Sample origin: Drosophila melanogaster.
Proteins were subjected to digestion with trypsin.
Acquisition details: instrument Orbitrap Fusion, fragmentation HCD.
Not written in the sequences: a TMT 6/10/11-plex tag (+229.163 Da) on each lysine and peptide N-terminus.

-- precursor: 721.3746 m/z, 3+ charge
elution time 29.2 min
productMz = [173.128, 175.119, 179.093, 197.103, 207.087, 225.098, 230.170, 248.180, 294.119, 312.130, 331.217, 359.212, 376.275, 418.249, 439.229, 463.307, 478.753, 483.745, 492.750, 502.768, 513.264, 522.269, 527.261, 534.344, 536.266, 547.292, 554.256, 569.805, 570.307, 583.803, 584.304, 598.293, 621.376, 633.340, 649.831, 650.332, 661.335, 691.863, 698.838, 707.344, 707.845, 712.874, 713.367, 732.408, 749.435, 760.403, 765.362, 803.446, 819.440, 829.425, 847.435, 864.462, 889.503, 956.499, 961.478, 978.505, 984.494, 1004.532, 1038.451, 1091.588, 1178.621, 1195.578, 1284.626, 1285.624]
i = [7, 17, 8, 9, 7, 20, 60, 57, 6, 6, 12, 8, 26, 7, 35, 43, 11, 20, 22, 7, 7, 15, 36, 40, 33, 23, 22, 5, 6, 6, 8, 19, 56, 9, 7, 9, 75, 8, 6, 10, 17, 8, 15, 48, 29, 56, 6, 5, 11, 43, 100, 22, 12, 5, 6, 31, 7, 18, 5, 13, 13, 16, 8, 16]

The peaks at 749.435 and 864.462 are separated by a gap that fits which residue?
The gap is 115.027, which matches aspartate (D), residue mass 115.027.

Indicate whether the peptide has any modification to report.
No, there is none to report.

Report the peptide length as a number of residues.
16 amino acid residues.

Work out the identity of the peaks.
y1 +K = 376.28, y2 +S = 463.31, y3 +A = 534.34, y4 +S = 621.38, y5 +Q = 749.44, y6 +D = 864.46, y7 +N = 978.51, y8 +L = 1091.59, y9 +S = 1178.62, b1 +T = 331.22, b2 +S = 418.25, b3 +E = 547.29, b4 +N = 661.34, b5 +V = 760.40, b6 +S = 847.44, b7 +H = 984.49, b7++ = 492.75, b8++ +S = 536.27, b10++ +LN = 649.83, b11++ +D = 707.34, y5-NH3 = 732.41, y7-NH3 = 961.48, b6-H2O = 829.43, b7-H2O++ = 483.75, b8-H2O++ = 527.26, b9-H2O++ = 583.80, a4 = 633.34, a6 = 819.44, a7 = 956.50, internal SH-CO = 197.10, internal SH-H2O = 207.09, internal SH = 225.10, internal SHS-H2O = 294.12, internal SHS = 312.13, tag ion = 230.17, b9-H2O++ iso1 = 584.30, b10++ iso1 = 650.33

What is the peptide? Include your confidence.
TSENVSHSLNDQSASK [secure, 99%]

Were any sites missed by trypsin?
No site was missed.

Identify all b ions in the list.
b1, b2, b3, b4, b5, b6, b7, b8, b10 and b11.

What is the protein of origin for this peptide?
Probable protein phosphatase CG10417 (CG10417, Q7K4Q5), residues 587 to 602.